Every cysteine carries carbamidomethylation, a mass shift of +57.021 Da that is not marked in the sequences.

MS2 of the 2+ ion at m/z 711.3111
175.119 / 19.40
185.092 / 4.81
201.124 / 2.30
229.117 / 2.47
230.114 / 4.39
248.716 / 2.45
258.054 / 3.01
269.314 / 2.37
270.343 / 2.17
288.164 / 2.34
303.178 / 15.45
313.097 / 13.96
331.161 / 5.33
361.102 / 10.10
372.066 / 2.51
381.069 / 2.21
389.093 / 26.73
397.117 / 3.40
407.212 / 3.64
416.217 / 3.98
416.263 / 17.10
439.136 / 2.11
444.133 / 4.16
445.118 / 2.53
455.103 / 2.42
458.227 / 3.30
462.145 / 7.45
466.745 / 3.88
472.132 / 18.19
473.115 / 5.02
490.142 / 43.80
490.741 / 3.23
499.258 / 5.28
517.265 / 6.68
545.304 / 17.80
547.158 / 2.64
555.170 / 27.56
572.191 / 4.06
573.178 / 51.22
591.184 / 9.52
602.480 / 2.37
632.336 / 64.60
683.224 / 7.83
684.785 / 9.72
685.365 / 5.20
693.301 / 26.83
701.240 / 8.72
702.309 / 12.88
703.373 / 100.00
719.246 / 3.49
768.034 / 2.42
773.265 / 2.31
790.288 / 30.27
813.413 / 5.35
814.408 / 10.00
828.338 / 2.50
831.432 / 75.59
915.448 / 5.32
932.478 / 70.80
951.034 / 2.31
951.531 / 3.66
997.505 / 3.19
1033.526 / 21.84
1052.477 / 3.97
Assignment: CN[Ammonia-loss]MTTQASELQR (medium, 65%); or another sequence or form (very low, 35%)
Neutral mass: 1420.608 Da
Annotated peaks: 175.119 (y(1)), 230.114 (internal-TQ), 258.054 (b(2)), 303.178 (y(2)), 331.161 (internal-TTQ), 361.102 (a(3)), 372.066 (b(3)-NH3), 389.093 (b(3)), 407.212 (y(7)-H2O 2+), 416.217 (y(7) 2+), 416.263 (y(3)), 458.227 (y(8)-NH3 2+), 462.145 (a(4)), 466.745 (y(8) 2+), 472.132 (b(4)-H2O), 473.115 (b(4)-NH3), 490.142 (b(4)), 517.265 (y(9) 2+), 545.304 (y(4)), 573.178 (b(5)-H2O), 591.184 (b(5)), 632.336 (y(5)), 685.365 (y(6)-H2O), 701.240 (b(6)-H2O), 702.309 (p-H2O 2+), 703.373 (y(6)), 719.246 (b(6)), 773.265 (b(7)-NH3), 790.288 (b(7)), 813.413 (y(7)-H2O), 814.408 (y(7)-NH3), 831.432 (y(7)), 915.448 (y(8)-NH3), 932.478 (y(8)), 1033.526 (y(9))

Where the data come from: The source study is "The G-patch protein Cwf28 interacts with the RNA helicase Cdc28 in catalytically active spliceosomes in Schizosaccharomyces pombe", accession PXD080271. Source species: Schizosaccharomyces pombe. The study asks which proteins associate with the essential fission yeast G-patch protein Cwf28, to place it within the spliceosome. Native Cwf28-containing complexes were isolated by tandem affinity purification from a TAP-tagged strain and identified by LC-MS/MS. Two biological replicates were each measured in technical duplicate, with no control pulldown. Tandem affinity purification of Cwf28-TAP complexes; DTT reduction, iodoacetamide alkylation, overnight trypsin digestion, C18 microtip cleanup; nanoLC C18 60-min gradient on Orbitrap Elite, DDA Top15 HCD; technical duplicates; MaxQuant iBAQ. Recorded for this sample: strain: h- cwf28-TAP::KanMX4; genotype: Cwf28 C-terminally TAP-tagged; material: tandem affinity purification eluate from cells; treatment: bait: Cwf28-TAP; medium: YE + 5S, 32 °C; extract: tandem affinity purification, tryptic digest. Digestion protease: trypsin. MS/MS on LTQ Orbitrap Elite, fragmentation by HCD.